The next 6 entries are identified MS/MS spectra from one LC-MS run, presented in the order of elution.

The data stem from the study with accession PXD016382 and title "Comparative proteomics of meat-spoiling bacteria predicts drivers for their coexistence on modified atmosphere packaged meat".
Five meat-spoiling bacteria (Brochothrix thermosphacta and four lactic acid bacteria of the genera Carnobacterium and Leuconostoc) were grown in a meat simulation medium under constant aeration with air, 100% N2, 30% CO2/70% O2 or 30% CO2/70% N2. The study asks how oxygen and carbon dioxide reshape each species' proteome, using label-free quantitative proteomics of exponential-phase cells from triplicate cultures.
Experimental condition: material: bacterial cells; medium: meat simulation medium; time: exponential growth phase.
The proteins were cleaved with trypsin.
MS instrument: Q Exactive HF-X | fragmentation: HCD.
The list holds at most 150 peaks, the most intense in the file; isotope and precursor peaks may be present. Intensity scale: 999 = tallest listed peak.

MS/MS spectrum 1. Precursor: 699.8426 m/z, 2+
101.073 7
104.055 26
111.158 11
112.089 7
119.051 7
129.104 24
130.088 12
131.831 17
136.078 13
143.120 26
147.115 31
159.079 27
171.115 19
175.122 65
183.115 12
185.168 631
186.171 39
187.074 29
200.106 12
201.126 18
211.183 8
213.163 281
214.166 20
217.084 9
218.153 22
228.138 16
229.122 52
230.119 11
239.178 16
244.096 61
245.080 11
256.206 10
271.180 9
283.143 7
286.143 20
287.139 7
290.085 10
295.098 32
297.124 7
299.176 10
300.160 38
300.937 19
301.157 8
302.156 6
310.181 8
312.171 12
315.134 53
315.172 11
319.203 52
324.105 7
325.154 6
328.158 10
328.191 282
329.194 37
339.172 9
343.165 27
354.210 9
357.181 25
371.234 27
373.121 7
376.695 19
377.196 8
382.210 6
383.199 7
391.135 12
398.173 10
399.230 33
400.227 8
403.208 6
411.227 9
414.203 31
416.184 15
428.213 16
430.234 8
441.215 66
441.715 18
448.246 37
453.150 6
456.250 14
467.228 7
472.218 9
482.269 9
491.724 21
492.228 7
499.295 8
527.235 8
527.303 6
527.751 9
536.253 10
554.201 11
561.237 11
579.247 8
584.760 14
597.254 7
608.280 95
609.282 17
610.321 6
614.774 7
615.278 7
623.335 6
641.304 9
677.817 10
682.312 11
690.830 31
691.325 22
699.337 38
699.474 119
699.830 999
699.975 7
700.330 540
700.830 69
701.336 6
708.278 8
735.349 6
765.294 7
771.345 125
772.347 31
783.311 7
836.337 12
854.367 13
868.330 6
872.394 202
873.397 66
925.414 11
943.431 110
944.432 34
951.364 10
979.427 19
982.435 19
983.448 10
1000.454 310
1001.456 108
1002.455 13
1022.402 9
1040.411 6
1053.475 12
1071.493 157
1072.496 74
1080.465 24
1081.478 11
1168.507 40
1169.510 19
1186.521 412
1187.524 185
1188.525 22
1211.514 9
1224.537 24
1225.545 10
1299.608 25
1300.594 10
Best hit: VLDAGATYC(cam)ETAK
Estimated probability: 99%
Molecular formula: C59H95N15O22S; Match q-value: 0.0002; Protein match: Beta-hydroxyacid dehydrogenase (Acts on 3-hydroxypropionate with NADP) (ohaC, A0A1D2LZN7); Precursor neutral mass: 1397.671 Da
Matched peaks: 185.168 (a2) | 1186.521 (y11) | 1000.454 (y9) | 328.191 (b3) | 213.163 (b2) | 872.394 (y7) | 1187.524 (y11 M+1) | 1071.493 (y10) | 771.345 (y6) | 943.431 (y8) | 1001.456 (y9 M+1) | 608.280 (y5) | 1072.496 (y10 M+1) | 873.397 (y7 M+1) | 244.096 (int. DAG) | 315.134 (int. DAGA) | 229.122 (int. LD) | 319.203 (y3) | 1168.507 (y11-H2O) | 186.171 (a2 M+1) | 300.160 (int. LDA) | 448.246 (y4) | 329.194 (b3 M+1) | 944.432 (y8 M+1) | 399.230 (b4) | 147.115 (y1) | 772.347 (y6 M+1) | 690.830 (p-H2O(2+)) | 187.074 (int. DA) | 371.234 (a4) | 159.079 (int. DA-CO) | 1299.608 (y12) | 357.181 (int. LDAG) | 129.104 (y1-H2O) | 218.153 (y2) | 1188.525 (y11 M+2) | 491.724 (y9-H2O(2+)) | 214.166 (b2 M+1) | 982.435 (y9-H2O) | 1169.510 (y11-H2O M+1) | 201.126 (y2-NH3) | 609.282 (y5 M+1) | 456.250 (b5) | 584.760 (y11-H2O(2+)) | 1002.455 (y9 M+2) | 136.078 (imm. Y) | 391.135 (int. C(cam)ET) | 130.088 (y1-NH3) | 1053.475 (y10-H2O) | 200.106 (int. AGA) | 925.414 (y8-H2O) | 554.201 (int. TYC(cam)E) | 230.119 (int. GAT) | 290.085 (int. C(cam)E) | 536.253 (y10(2+)) | 641.304 (y12-H2O(2+)) | 472.218 (y8(2+)) | 301.157 (int. AGAT) | 310.181 (b3-H2O) | 430.234 (y4-H2O) | 324.105 (int. YC(cam)) | 492.228 (y9-H2O(2+) M+1) | 373.121 (int. C(cam)ET-H2O) | 453.150 (int. YC(cam)E)
Probably mixed in: GLMTDEERYER (2+), giving 171.115 (b2) | 175.122 (y1) | 302.156 (b3) | 403.208 (b4) | 467.228 (y3) | 623.335 (y4) | 1224.537 (b10)

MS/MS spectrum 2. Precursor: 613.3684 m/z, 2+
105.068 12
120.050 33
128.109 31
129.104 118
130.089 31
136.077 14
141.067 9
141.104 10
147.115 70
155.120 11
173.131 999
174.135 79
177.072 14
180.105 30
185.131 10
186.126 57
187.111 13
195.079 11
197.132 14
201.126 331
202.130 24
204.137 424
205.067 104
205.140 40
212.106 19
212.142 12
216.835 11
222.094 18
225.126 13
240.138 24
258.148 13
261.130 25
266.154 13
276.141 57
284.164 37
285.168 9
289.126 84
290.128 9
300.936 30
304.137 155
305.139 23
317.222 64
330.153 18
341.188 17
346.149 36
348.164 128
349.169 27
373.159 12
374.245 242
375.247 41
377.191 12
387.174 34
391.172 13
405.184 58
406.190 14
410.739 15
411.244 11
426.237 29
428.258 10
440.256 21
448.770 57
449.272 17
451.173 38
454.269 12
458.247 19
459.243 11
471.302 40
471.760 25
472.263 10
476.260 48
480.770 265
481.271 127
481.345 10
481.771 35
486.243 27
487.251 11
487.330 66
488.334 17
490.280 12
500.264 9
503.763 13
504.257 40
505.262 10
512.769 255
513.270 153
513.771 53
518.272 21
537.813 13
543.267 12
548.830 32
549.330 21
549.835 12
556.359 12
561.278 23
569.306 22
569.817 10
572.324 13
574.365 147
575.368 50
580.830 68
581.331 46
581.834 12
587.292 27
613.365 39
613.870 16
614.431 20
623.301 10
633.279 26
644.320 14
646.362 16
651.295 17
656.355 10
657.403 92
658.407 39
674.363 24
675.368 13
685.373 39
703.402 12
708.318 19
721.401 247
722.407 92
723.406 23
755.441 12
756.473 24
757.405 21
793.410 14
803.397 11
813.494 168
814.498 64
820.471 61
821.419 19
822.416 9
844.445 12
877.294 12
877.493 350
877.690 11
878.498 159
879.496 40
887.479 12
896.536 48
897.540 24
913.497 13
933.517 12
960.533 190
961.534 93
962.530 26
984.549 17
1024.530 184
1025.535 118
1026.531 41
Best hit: KIADDLVPNIK
Estimated probability: 90%
Molecular formula: C55H96N14O17; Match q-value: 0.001; Precursor neutral mass: 1224.722 Da
Matched peaks: 374.245 (y3) | 129.104 (y1-H2O) | 147.115 (y1) | 375.247 (y3 M+1) | 471.302 (y4) | 130.089 (y1-NH3) | 984.549 (y9) | 755.441 (b7) | 454.269 (y4-NH3) | 428.258 (b4)
Probably mixed in: SIM(ox)GVM(ox)SLGIGK (2+), giving 201.126 (b2) | 204.137 (y2) | 317.222 (y3) | 348.164 (b3) | 405.184 (b4) | 487.330 (y5) | 504.257 (b5) | 574.365 (y6) | 651.295 (b6) | 721.401 (y7) | 820.471 (y8) | 877.493 (y9) | 1024.530 (y10)

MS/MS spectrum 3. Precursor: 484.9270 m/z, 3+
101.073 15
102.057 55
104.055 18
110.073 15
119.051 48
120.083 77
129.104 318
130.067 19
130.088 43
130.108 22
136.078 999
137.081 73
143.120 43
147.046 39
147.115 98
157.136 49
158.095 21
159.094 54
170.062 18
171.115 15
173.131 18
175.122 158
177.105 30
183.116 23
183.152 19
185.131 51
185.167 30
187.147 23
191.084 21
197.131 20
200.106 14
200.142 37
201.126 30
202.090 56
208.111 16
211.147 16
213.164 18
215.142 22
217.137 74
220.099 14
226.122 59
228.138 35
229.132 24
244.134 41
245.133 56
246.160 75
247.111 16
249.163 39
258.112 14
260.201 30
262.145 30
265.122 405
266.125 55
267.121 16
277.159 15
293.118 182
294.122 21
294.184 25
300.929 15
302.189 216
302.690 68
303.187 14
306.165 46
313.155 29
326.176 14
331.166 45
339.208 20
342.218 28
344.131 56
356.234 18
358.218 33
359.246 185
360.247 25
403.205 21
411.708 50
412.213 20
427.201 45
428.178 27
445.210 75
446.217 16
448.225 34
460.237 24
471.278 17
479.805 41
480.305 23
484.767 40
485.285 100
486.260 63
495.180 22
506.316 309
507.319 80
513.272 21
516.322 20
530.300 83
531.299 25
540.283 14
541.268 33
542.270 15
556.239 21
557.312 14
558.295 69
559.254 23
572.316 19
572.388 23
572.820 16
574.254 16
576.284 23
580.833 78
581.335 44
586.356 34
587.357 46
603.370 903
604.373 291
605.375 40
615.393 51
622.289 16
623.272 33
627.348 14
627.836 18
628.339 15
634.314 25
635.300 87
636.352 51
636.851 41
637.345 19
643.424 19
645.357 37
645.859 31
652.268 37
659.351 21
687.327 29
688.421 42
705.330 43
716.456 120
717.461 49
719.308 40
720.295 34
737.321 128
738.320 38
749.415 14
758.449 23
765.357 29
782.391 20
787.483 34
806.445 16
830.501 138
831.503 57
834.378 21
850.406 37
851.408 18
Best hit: YESDKNLPFLAR
Estimated probability: 99%
Molecular formula: C66H101N17O20; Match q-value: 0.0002; Protein match: Penicillin-binding transpeptidase domain-containing protein (CNY62_03105, A0A1D2LX13); Precursor neutral mass: 1451.759 Da
Matched peaks: 136.078 (imm. Y) | 603.370 (y5) | 265.122 (a2) | 506.316 (y4) | 604.373 (y5 M+1) | 302.189 (y5(2+)) | 359.246 (y3) | 293.118 (b2) | 175.122 (y1) | 830.501 (y7) | 737.321 (b6) | 716.456 (y6) | 507.319 (y4 M+1) | 580.833 (y10(2+)) | 120.083 (imm. F) | 445.210 (int. SDKN) | 246.160 (y2) | 217.137 (int. PF-CO) | 137.081 (imm. Y M+1) | 302.690 (y5(2+) M+1) | 831.503 (y7 M+1) | 245.133 (int. PF) | 266.125 (a2 M+1) | 102.057 (imm. E) | 636.352 (y11-H2O(2+)) | 185.131 (int. LA) | 717.461 (y6 M+1) | 157.136 (int. LA-CO) | 331.166 (int. SDK) | 581.335 (y10(2+) M+1) | 479.805 (y8(2+)) | 244.134 (int. DK) | 636.851 (y11-H2O(2+) M+1) | 719.308 (b6-H2O) | 605.375 (y5 M+2) | 738.320 (b6 M+1) | 200.142 (int. NL-CO) | 850.406 (b7) | 645.357 (y11(2+)) | 228.138 (int. NL) | 720.295 (b6-NH3) | 623.272 (b5) | 358.218 (int. LPF) | 645.859 (y11(2+) M+1) | 313.155 (int. SDK-H2O) | 342.218 (y3-NH3) | 360.247 (y3 M+1) | 229.132 (y2-NH3) | 480.305 (y8(2+) M+1) | 495.180 (b4) | 294.122 (b2 M+1) | 158.095 (y1-NH3) | 183.152 (int. LP-CO) | 572.316 (y10-NH3(2+)) | 851.408 (b7 M+1) | 356.234 (int. KNL) | 572.820 (y10-NH3(2+) M+1) | 446.217 (int. SDKN M+1) | 211.147 (int. LP)

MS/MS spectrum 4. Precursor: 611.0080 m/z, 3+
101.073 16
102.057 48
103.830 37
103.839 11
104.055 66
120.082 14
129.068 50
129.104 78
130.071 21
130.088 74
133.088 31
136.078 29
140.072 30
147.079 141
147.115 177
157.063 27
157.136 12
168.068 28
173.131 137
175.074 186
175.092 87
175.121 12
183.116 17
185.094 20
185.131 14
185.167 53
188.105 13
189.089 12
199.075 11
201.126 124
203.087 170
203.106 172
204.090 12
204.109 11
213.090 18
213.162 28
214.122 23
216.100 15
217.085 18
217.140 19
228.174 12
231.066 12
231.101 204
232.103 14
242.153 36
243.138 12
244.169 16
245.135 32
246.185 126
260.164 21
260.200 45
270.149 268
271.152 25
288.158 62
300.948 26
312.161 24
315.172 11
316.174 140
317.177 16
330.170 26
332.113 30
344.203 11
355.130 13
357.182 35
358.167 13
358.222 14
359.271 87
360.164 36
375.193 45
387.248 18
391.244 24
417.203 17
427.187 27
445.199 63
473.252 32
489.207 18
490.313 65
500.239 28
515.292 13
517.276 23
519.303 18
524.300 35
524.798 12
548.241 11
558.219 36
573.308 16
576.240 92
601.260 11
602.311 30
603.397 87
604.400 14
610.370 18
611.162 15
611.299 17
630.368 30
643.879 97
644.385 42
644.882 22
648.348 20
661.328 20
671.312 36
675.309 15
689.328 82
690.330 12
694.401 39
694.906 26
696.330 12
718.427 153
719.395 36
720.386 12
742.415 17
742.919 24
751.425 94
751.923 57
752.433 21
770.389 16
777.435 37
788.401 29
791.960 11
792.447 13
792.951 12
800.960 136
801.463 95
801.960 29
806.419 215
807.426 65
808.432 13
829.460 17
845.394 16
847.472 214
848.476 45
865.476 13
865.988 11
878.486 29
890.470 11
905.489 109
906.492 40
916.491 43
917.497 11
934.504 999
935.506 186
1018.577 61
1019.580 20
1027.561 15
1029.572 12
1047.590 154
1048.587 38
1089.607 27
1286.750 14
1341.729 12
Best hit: TEVNTPLSRPITMMIK
Estimated probability: 99%
Molecular formula: C79H139N21O24S2; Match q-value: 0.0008; Protein match: Valine--tRNA ligase (valS, A0A291C1F8); Precursor neutral mass: 1830.002 Da
Matched peaks: 231.101 (b2) | 147.115 (y1) | 203.106 (a2) | 800.960 (y14(2+)) | 643.879 (y11(2+)) | 801.463 (y14(2+) M+1) | 751.425 (y13(2+)) | 129.104 (y1-H2O) | 130.088 (y1-NH3) | 104.055 (imm. M) | 751.923 (y13(2+) M+1) | 102.057 (imm. E) | 260.200 (y2) | 644.385 (y11(2+) M+1) | 694.401 (y12(2+)) | 719.395 (y6-NH3) | 801.960 (y14(2+) M+2) | 427.187 (b4-NH3) | 694.906 (y12(2+) M+1) | 330.170 (b3) | 312.161 (b3-H2O) | 742.919 (y13-NH3(2+)) | 391.244 (y3) | 644.882 (y11(2+) M+2) | 213.090 (b2-H2O) | 742.415 (y13-H2O(2+)) | 1286.750 (y11) | 232.103 (b2 M+1) | 865.476 (y15(2+)) | 792.447 (y14-NH3(2+)) | 792.951 (y14-NH3(2+) M+1) | 791.960 (y14-H2O(2+)) | 204.109 (a2 M+1)
Probably mixed in: MALVSAEQMLK (2+), giving 203.087 (b2) | 316.174 (b3) | 519.303 (y4) | 648.348 (y5) | 806.419 (y7) | 905.489 (y8) | 1018.577 (y9) | 1089.607 (y10)

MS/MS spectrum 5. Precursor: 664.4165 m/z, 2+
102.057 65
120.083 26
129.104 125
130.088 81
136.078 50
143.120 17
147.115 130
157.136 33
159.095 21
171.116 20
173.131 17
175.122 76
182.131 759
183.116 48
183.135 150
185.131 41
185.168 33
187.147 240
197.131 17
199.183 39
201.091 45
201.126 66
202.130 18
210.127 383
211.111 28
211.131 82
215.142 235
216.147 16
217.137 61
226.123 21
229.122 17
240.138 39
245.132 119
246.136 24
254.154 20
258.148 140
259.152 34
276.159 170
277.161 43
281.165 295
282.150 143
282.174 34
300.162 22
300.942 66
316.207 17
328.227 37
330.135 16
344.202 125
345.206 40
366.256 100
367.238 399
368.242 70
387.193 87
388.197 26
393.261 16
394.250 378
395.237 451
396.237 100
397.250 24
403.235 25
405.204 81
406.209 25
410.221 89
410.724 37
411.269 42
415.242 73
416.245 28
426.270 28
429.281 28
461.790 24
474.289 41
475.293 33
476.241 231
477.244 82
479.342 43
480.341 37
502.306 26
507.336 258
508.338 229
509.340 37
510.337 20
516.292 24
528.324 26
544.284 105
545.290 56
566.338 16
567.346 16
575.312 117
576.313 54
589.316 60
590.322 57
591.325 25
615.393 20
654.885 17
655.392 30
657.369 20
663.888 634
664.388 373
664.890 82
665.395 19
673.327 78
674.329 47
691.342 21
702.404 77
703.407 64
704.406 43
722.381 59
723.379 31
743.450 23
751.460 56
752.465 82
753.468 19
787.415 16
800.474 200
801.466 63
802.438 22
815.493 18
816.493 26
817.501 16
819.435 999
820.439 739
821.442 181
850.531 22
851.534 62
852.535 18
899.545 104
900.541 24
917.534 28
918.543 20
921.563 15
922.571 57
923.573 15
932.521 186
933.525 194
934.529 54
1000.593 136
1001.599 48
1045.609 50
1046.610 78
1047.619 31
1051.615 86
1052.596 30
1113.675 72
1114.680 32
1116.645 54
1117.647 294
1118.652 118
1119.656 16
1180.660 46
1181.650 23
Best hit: TLLTVGQLVIDR
Estimated probability: 90%
Molecular formula: C59H106N16O18; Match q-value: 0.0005; Precursor neutral mass: 1326.818 Da
Matched peaks: 187.147 (a2) | 215.142 (b2) | 800.474 (y7) | 1000.593 (y9) | 899.545 (y8) | 175.122 (y1) | 1113.675 (y10) | 1001.599 (y9 M+1) | 411.269 (b4-H2O) | 328.227 (b3) | 1114.680 (y10 M+1) | 429.281 (b4) | 502.306 (y4) | 403.235 (y3) | 900.541 (y8 M+1) | 743.450 (y6) | 615.393 (y5) | 510.337 (b5-H2O) | 197.131 (b2-H2O) | 216.147 (b2 M+1)

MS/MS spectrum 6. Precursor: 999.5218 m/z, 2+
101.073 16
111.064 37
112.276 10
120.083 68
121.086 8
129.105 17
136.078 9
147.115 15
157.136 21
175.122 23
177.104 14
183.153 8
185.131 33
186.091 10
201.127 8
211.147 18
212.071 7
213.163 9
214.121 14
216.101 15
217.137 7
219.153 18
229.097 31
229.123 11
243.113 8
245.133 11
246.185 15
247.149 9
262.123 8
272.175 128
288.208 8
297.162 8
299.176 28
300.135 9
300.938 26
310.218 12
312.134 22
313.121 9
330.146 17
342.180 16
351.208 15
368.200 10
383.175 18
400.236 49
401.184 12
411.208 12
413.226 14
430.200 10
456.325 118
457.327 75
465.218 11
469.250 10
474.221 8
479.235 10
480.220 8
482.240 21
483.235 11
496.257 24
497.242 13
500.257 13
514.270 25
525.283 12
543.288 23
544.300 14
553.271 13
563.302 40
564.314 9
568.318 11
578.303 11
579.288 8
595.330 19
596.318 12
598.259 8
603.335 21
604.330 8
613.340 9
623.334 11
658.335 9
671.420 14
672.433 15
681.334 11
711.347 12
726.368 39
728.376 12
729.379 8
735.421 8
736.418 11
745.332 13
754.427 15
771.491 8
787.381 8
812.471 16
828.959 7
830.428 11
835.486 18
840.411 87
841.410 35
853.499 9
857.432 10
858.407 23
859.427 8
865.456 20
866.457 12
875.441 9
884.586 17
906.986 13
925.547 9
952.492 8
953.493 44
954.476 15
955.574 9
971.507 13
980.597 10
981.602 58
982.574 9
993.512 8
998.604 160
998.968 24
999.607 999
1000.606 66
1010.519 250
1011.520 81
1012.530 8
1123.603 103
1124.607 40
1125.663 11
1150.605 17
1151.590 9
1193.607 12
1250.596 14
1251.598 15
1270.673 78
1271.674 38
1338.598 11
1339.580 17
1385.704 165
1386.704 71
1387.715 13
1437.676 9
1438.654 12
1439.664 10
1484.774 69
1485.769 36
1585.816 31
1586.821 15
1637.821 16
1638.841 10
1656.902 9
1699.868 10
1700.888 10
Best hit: IANNTVDFLGLNYYQPR
Estimated probability: 99%
Molecular formula: C91H136N24O27; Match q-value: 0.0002; Precursor neutral mass: 1997.029 Da
Matched peaks: 1010.519 (y8) | 1385.704 (y11) | 272.175 (y2) | 1123.603 (y9) | 840.411 (y6) | 1011.520 (y8 M+1) | 1270.673 (y10) | 1386.704 (y11 M+1) | 1484.774 (y12) | 120.083 (imm. F) | 400.236 (y3) | 953.493 (y7) | 563.302 (y4) | 1124.607 (y9 M+1) | 726.368 (y5) | 1271.674 (y10 M+1) | 1485.769 (y12 M+1) | 841.410 (y6 M+1) | 185.131 (b2) | 1585.816 (y13) | 229.097 (int. NN) | 299.176 (b3) | 514.270 (b5) | 496.257 (b5-H2O) | 175.122 (y1) | 858.407 (b8-NH3) | 312.134 (int. NNT-H2O) | 157.136 (a2) | 595.330 (b6-H2O) | 330.146 (int. NNT) | 101.073 (imm. Q) | 1586.821 (y13 M+1) | 216.101 (int. NT) | 497.242 (b5-NH3) | 1387.715 (y11 M+2) | 971.507 (b9-NH3) | 711.347 (b7-NH3) | 401.184 (int. ANNT) | 596.318 (b6-NH3) | 186.091 (int. AN) | 1699.868 (y14) | 430.200 (int. NTVD) | 857.432 (b8-H2O) | 136.078 (imm. Y) | 875.441 (b8) | 613.340 (b6) | 300.135 (int. ANN) | 1012.530 (y8 M+2) | 201.127 (int. TV) | 121.086 (imm. F M+1)